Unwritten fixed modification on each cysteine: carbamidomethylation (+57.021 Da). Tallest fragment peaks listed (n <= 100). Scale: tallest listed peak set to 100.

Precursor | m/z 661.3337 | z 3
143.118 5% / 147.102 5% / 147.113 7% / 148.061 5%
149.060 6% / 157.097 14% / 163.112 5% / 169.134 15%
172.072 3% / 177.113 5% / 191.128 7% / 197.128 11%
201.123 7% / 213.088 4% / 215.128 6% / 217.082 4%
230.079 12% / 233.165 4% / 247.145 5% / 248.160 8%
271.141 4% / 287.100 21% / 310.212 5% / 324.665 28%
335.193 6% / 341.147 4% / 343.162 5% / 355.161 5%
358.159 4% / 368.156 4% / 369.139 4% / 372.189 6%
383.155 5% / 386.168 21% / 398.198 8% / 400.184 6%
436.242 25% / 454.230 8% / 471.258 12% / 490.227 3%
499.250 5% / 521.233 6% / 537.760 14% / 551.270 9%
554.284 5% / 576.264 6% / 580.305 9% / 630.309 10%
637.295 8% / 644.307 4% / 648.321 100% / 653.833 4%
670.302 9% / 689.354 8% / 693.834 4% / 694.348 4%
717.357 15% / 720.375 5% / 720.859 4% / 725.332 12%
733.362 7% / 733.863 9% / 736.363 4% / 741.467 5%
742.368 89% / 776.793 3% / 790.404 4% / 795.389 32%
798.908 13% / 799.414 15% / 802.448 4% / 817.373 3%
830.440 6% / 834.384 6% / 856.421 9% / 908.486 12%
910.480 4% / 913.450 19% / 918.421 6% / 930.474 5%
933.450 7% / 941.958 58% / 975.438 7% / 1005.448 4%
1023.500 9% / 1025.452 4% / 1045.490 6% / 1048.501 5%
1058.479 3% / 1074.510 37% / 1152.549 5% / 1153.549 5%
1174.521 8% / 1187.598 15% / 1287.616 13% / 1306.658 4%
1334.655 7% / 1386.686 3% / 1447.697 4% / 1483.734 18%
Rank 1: VGNDIPVLEDLFPDTSTK, carrying a sodium ion in place of a proton (+21.982 Da) at an undetermined site [90%]
Source protein: 5'-3' exoribonuclease 1 (XRN1, P22147)
Taxon: Saccharomyces cerevisiae
Measured neutral mass: 1980.979 Da
Assigned peaks:
y(1)	147.113
y(2)	248.160
y(3)	335.193
y(4)	436.242
y(5)	551.270
y(6)	648.321
y(6)²⁺	324.665
y(7)	795.389
y(7)²⁺	398.198
y(8)	908.486
y(9)	1023.500
y(10)	1174.521
y(11)	1287.616
y(11)²⁺	644.307
y(12)	1386.686
y(12)²⁺	693.834
y(13)	1483.734
y(13)²⁺	742.368
y(14)²⁺	798.908
y(15)²⁺	856.421
y(16)²⁺	913.450
y(17)²⁺	941.958
b(2)	157.097
b(3)	271.141
b(4)	386.168
b(5)	499.250
b(10)	1074.510
b(11)	1187.598
b(12)	1334.655
y(6)-H2O	630.309
y(13)-H2O²⁺	733.362
y(13)-NH3²⁺	733.863
y(14)-NH3²⁺	790.404
y(17)-NH3²⁺	933.450
b(4)-H2O	368.156
b(4)-NH3	369.139
a(5)	471.258
internal PV-CO	169.134
internal GN	172.072
internal PV	197.128
internal PD	213.088
internal DT	217.082
internal ND	230.079
internal GND	287.100
internal IPV	310.212
internal NDI	343.162
internal GNDI	400.184
internal PVLE[Cation:Na]D	576.264
y(14)²⁺ M+1	799.414

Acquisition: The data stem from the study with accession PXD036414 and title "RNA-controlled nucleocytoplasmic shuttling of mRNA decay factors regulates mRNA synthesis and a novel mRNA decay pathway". Derived from Saccharomyces cerevisiae. Conditions of this sample: treatment: anti-FLAG pull-down (bait Xrn1-FLAG); extract: SDS-PAGE in-gel tryptic digest. The protease used was trypsin. The measurements used Q Exactive as the mass spectrometer and HCD for fragmentation.